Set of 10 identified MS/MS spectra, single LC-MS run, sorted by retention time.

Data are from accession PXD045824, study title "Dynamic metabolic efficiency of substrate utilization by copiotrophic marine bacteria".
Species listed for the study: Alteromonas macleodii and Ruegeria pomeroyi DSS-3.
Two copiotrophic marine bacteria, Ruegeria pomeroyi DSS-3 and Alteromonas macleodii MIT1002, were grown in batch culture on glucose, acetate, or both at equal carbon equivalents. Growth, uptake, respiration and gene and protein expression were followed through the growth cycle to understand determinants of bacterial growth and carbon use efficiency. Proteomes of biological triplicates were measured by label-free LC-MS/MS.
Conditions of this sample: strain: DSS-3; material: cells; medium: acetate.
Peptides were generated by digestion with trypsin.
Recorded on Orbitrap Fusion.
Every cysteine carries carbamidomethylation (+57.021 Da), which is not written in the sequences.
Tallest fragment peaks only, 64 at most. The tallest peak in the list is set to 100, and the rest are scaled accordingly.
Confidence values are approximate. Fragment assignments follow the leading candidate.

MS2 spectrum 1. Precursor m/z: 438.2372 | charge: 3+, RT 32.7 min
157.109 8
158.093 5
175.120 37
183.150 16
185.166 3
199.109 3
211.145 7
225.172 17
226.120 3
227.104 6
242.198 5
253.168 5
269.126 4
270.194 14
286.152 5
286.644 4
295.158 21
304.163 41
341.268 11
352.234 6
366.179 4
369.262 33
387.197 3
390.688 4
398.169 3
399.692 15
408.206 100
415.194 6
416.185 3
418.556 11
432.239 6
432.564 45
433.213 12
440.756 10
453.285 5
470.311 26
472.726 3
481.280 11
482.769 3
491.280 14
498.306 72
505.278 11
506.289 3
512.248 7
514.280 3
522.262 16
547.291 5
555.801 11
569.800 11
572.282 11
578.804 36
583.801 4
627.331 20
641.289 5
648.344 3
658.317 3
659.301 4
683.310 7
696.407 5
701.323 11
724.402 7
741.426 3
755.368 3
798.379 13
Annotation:
175.12 y1+
304.16 y2+
295.16 y4++
408.21 y6++
472.73 y7++
522.26 y8++
578.80 y9++
270.19 b2+
369.26 b3+
498.31 b4+
724.40 b6+
440.76 b7++
505.28 b8++
569.80 b9++
157.11 y1-H2O+
158.09 y1-NH3+
286.15 y2-H2O+
415.19 y3-H2O+
572.28 y4-NH3+
286.64 y4-NH3++
701.32 y5-NH3+
798.38 y6-NH3+
399.69 y6-NH3++
253.17 b2-NH3+
352.23 b3-NH3+
481.28 b4-NH3+
242.20 a2+
341.27 a3+
470.31 a4+
696.41 a6+
432.24 p-H2O+++
432.56 p-NH3+++
199.11 int EP-CO
227.10 int EP
512.25 int EPER
641.29 int PEREE
Call: RIVEPEREER
Estimated confidence: 0.99
Order not shown by the fragments: P5-E6

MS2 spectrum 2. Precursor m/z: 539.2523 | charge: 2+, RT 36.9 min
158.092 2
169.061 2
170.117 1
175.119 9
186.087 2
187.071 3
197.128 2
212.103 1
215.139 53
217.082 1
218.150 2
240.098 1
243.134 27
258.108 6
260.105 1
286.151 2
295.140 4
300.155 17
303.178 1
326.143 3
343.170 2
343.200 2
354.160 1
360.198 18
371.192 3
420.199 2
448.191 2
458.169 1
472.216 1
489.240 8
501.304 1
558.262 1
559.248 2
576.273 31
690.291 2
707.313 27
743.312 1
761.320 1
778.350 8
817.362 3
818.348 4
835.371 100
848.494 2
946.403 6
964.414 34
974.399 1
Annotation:
175.12 y1+
303.18 y2+
360.20 y3+
489.24 y4+
576.27 y5+
707.31 y6+
354.16 y6++
778.35 y7+
835.37 y8+
964.41 y9+
243.13 b2+
300.16 b3+
371.19 b4+
158.09 y1-NH3+
286.15 y2-NH3+
343.17 y3-NH3+
472.22 y4-NH3+
558.26 y5-H2O+
559.25 y5-NH3+
690.29 y6-NH3+
761.32 y7-NH3+
817.36 y8-H2O+
818.35 y8-NH3+
946.40 y9-H2O+
215.14 a2+
343.20 a4+
169.06 int EG-H2O
186.09 int GQ
187.07 int EG
217.08 int SE
240.10 int EGA-H2O
258.11 int EGA
260.11 int GAM
Call: IEGAMSEGQR
Estimated confidence: 0.99
Order not shown by the fragments: none

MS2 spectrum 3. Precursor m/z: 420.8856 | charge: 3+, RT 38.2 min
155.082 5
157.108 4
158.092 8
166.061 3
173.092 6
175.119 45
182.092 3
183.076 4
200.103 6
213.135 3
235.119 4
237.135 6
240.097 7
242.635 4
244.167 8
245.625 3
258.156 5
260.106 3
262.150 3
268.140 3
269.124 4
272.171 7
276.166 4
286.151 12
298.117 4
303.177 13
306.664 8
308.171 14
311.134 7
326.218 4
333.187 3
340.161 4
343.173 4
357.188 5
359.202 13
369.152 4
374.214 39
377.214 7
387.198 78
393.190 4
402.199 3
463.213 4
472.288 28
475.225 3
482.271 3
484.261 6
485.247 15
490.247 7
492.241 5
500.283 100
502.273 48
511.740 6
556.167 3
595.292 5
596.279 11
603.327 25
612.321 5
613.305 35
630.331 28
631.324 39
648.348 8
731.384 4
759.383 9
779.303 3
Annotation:
175.12 y1+
303.18 y2+
374.21 y3+
502.27 y4+
630.33 y5+
258.16 b2+
387.20 b3+
500.28 b4+
631.32 b5+
759.38 b6+
157.11 y1-H2O+
158.09 y1-NH3+
286.15 y2-NH3+
357.19 y3-NH3+
484.26 y4-H2O+
485.25 y4-NH3+
482.27 b4-H2O+
359.20 a3+
472.29 a4+
603.33 a5+
731.38 a6+
200.10 int QA
260.11 int MQ
475.23 int TELM
Call: RTELMQQAQR
Estimated confidence: 0.99
Order not shown by the fragments: R1-T2

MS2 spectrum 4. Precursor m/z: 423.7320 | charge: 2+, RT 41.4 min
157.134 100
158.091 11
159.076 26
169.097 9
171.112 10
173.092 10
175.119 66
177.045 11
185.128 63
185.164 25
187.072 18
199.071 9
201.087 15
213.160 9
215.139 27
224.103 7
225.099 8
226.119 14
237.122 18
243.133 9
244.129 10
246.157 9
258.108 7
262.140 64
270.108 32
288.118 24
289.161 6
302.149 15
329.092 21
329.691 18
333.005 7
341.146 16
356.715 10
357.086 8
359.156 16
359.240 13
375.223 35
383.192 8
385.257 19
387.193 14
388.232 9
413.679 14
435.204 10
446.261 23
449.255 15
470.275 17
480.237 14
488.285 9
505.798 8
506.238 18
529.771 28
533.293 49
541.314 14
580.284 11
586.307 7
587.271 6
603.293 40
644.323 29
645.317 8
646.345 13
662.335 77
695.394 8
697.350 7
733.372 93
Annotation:
262.14 y2+
375.22 y3+
446.26 y4+
533.29 y5+
662.34 y6+
733.37 y7+
185.13 b2+
244.13 y2-H2O+
644.32 y6-H2O+
383.19 b4-H2O+
157.13 a2+
159.08 int SA
173.09 int AE-CO
201.09 int AE
270.11 int AES-H2O
288.12 int AES
359.16 int AESA
Call: LAESALDK
Estimated confidence: 0.99
Order not shown by the fragments: D7-K8

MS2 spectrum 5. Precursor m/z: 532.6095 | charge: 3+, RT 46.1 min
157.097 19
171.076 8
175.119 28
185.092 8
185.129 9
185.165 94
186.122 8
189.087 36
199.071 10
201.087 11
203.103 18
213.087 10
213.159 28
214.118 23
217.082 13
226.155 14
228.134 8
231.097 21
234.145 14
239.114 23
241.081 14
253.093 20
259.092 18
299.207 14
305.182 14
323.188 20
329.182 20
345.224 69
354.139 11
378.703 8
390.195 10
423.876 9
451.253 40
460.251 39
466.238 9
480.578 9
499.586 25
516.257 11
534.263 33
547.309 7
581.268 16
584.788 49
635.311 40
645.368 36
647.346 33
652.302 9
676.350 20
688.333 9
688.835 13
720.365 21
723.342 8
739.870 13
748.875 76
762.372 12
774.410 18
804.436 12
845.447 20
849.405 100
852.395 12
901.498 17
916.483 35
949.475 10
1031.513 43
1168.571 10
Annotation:
175.12 y1+
345.22 y3+
460.25 y4+
645.37 y6+
323.19 y6++
774.41 y7+
845.45 y8+
916.48 y9+
1031.51 y10+
516.26 y10++
1168.57 y11+
584.79 y11++
635.31 y12++
720.37 y14++
480.58 y14+++
748.88 y15++
499.59 y15+++
157.10 b2+
214.12 b3+
378.70 y7-H2O++
739.87 y15-H2O++
186.12 a3+
201.09 int AE
228.13 int GGL
239.11 int TH
253.09 int HD
329.18 int GGLT
354.14 int THD
Call: VGGLTHDAAEGKDGLR
Estimated confidence: 0.99
Order not shown by the fragments: G11-K12, G14-L15
Apparently also in the isolation window: DTTEEDPKELEASK, charge 3, m/z 531.25; its peaks: b2+ 217.08, y2+ 234.15, y3+ 305.18, y5+ 547.31, y6+ 676.35, y8+ 901.50

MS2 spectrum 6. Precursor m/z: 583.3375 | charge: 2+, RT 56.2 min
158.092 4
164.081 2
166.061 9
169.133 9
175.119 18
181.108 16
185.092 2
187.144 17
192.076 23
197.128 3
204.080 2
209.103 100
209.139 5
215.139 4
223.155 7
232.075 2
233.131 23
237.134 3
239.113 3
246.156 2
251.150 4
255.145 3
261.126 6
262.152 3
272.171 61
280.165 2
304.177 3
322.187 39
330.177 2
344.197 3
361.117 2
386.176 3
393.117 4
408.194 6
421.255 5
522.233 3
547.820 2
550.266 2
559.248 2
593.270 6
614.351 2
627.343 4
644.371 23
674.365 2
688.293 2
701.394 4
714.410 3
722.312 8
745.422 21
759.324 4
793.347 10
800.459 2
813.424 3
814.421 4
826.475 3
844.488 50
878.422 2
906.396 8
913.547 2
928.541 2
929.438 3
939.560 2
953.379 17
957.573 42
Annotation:
175.12 y1+
246.16 y2+
644.37 y6+
745.42 y7+
844.49 y8+
957.57 y9+
547.82 y10++
209.10 b2+
322.19 b3+
421.26 b4+
158.09 y1-NH3+
330.18 y3-NH3+
627.34 y6-NH3+
826.48 y8-H2O+
939.56 y9-H2O+
304.18 b3-H2O+
181.11 a2+
185.09 int PS
187.14 int IT-CO
197.13 int IT-H2O
215.14 int IT
223.16 int HI-CO
251.15 int HI
Call: AHIVTPSITAR
Estimated confidence: 0.99
Order not shown by the fragments: P6-T9
Apparently also in the isolation window: M(ox)IFAEGDDPR, charge 2, m/z 583.76; its peaks: b2+ 261.13, y2+ 272.17, b3+ 408.19, y5+ 559.25, y6+ 688.29, y7+ 759.32, y8+ 906.40

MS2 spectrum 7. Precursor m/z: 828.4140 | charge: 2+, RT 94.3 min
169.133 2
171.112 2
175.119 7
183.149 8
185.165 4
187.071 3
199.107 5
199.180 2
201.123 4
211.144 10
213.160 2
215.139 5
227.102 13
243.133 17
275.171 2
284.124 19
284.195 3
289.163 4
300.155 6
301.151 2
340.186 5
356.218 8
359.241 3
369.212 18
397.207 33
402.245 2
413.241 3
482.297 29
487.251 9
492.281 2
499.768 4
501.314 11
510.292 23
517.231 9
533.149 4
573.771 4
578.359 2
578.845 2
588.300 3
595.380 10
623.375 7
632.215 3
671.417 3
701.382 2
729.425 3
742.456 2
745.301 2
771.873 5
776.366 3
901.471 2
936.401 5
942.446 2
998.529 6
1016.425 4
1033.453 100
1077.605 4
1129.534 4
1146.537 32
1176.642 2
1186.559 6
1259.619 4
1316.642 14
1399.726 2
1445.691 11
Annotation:
175.12 y1+
289.16 y2+
402.25 y3+
501.31 y4+
776.37 y6+
936.40 y7+
1033.45 y8+
517.23 y8++
1146.54 y9+
573.77 y9++
1259.62 y10+
1316.64 y11+
1445.69 y12+
771.87 y13++
211.14 b2+
340.19 b3+
397.21 b4+
510.29 b5+
623.38 b6+
1016.43 y8-NH3+
492.28 b5-H2O+
183.15 a2+
369.21 a4+
482.30 a5+
595.38 a6+
171.11 int GI
185.17 int VI-CO
187.07 int EG
199.11 int PE-CO
213.16 int VI
227.10 int PE
284.12 int PEG
284.20 int GIL
300.16 int EGI
413.24 int EGIL
533.15 int PCCD
632.22 int PCCDV
745.30 int PCCDVI
Call: LPEGILPCCDVINR
Estimated confidence: 0.99
Order not shown by the fragments: C9-D10
Apparently also in the isolation window: IELIGPDTDLTPDAGK, charge 2, m/z 827.93; its peaks: b2+ 243.13, y3+ 275.17, b3+ 356.22, y5+ 487.25, y6+ 588.30, y7+ 701.38, y11+ 1129.53, y12+ 1186.56

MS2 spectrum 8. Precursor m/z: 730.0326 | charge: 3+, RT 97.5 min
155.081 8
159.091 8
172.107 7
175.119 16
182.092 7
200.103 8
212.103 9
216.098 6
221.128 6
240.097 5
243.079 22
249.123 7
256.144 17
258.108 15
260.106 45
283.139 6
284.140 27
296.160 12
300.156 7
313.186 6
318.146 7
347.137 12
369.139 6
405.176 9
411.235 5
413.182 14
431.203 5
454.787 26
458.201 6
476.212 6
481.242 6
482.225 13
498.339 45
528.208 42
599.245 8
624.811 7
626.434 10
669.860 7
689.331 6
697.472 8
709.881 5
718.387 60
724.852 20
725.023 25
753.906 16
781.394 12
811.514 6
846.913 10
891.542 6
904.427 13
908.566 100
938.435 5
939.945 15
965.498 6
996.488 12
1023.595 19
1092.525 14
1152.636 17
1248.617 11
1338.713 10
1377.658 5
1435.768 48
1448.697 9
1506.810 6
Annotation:
175.12 y1+
498.34 y4+
626.43 y5+
697.47 y6+
811.51 y7+
908.57 y8+
454.79 y8++
1023.60 y9+
1152.64 y10+
1338.71 y11+
669.86 y11++
1435.77 y12+
718.39 y12++
1506.81 y13+
753.91 y13++
260.11 b2+
347.14 b3+
891.54 y8-NH3+
709.88 y12-NH3++
243.08 b2-NH3+
212.10 int PN
216.10 int QS
221.13 int TF-CO
249.12 int TF
256.14 int PW-CO
283.14 int PNA
284.14 int PW
411.24 int PNAK
413.18 int PWE
528.21 int PWED
159.09 imm W
Call: MQSSTFAPWEDPNAKPLIR
Estimated confidence: 0.99
Order not shown by the fragments: M1-Q2, S4-F6, P16-I18
Apparently also in the isolation window: QALADMIAEGVSDETRDNKK, charge 3, m/z 731.03; its peaks: b2+ 200.10, b3+ 313.19, y9+ 1092.53, y11+ 1248.62, y12+ 1377.66, y13+ 1448.70

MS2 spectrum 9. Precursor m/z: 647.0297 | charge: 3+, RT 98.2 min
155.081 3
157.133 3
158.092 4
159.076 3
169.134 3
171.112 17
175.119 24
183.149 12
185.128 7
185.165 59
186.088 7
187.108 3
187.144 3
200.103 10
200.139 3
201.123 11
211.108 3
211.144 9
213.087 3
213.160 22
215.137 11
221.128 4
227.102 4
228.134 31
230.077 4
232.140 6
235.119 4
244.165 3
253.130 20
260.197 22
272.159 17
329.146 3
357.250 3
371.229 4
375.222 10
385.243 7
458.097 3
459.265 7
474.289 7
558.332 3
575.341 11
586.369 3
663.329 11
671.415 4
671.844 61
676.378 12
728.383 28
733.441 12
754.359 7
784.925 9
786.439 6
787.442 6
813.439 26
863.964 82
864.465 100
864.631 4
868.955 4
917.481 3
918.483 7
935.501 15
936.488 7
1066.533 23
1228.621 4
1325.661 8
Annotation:
175.12 y1+
232.14 y2+
671.84 y12++
728.38 y13++
784.93 y14++
813.44 y15++
863.96 y16++
213.16 b2+
371.23 b4+
158.09 y1-NH3+
1325.66 y12-NH3+
663.33 y12-NH3++
558.33 b11-H2O++
185.17 a2+
159.08 int TG
171.11 int GL
183.15 int LP-CO
187.14 int IT-CO
200.14 int IN-CO
211.14 int LP
215.14 int IT
228.13 int IN
272.16 int ITG
385.24 int ITGL
864.47 y16++ 13C
Call: VITGLLPPREGEINFAGR
Estimated confidence: 0.90
Order not shown by the fragments: V1-I2, P7-A16

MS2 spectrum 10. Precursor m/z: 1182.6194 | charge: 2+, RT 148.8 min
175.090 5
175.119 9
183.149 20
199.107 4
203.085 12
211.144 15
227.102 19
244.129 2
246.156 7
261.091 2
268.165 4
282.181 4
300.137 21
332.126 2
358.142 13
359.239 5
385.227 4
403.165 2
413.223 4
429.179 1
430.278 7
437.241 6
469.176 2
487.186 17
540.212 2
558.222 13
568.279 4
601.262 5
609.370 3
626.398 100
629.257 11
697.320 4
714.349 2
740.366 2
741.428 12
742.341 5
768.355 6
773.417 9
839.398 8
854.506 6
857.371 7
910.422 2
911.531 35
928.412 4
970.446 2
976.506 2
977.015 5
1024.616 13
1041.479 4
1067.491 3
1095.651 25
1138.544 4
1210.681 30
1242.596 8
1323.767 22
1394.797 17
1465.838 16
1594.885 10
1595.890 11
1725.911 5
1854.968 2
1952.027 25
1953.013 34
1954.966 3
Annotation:
175.12 y1+
246.16 y2+
359.24 y3+
430.28 y4+
626.40 y6+
741.43 y7+
854.51 y8+
911.53 y9+
1024.62 y10+
1095.65 y11+
1210.68 y12+
1323.77 y13+
1394.80 y14+
1465.84 y15+
1594.89 y16+
1725.91 y17+
1854.97 y18+
1952.03 y19+
976.51 y19++
203.09 b2+
300.14 b3+
413.22 b4+
970.45 b9+
1041.48 b10+
609.37 y6-NH3+
175.09 a2+
385.23 a4+
183.15 int PL-CO
199.11 int PE-CO
211.14 int PL
227.10 int PE
261.09 int EM
268.17 int PVA
332.13 int MEA
358.14 int PEM
403.17 int MEAA
437.24 int PLPE
487.19 int PEME
558.22 int PEMEA
568.28 int PLPEM
629.26 int PEMEAA
697.32 int PLPEME
977.02 y19++ 13C
1595.89 y16+ 13C
Call: AMPLPEMEAALDALGLDPVALAR
Estimated confidence: 0.99
Order not shown by the fragments: A1-M2, P18-V19